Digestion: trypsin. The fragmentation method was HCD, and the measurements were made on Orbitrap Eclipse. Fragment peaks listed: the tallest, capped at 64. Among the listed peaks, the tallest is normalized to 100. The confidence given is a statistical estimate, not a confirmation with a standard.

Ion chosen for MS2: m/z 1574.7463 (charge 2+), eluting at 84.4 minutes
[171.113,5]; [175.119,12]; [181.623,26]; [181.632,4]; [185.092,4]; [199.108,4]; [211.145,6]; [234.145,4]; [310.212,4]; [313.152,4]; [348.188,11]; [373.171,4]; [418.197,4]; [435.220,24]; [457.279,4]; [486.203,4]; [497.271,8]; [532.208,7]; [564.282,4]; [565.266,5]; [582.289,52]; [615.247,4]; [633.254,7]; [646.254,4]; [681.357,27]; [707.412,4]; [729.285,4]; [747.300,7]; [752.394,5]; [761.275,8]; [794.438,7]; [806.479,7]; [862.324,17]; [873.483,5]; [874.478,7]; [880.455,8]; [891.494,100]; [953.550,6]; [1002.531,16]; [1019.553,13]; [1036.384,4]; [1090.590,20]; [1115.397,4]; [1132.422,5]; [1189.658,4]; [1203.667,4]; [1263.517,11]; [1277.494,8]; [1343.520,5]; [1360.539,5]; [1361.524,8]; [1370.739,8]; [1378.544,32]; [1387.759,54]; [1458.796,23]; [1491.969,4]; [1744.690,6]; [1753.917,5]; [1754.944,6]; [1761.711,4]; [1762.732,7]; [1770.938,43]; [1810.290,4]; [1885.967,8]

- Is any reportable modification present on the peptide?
  Negative.

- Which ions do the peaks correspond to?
  a2 (171.113) | int. PS (185.092) | b2 (199.108) | int. PL (211.145) | y2 (234.145) | int. PLV (310.212) | int. PSQ (313.152) | y3 (348.188) | b4 (373.171) | y4-NH3 (418.197) | y4 (435.220) | int. PLVF (457.279) | b5-H2O (486.203) | int. PSLAQ (497.271) | int. PSSME (532.208) | y5-H2O (564.282) | y5-NH3 (565.266) | y5 (582.289) | b6-H2O (615.247) | b6 (633.254) | int. PSSMEN (646.254) | y6 (681.357) | b7-H2O (729.285) | b7 (747.300) | y7 (794.438) | b8 (862.324) | y8-H2O (873.483) | y8 (891.494) | y9-NH3 (1002.531) | y9 (1019.553) | b10 (1036.384) | y10 (1090.590) | b11-H2O (1132.422) | y11 (1203.667) | b12 (1263.517) | b13-H2O (1360.539) | b13-NH3 (1361.524) | y13-NH3 (1370.739) | b13 (1378.544) | y13 (1387.759) | y14 (1458.796) | b17-NH3 (1744.690) | y17-NH3 (1753.917) | b17 (1761.711) | y17 (1770.938) | y18 (1885.967)

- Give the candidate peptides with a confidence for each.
  1) TPSSMENDSSNLDPSQAPSLAQPLVFSNSK, near certain

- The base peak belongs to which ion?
  m/z 891.494 represents y8, namely the last 8 residues (PLVFSNSK), charge 1+.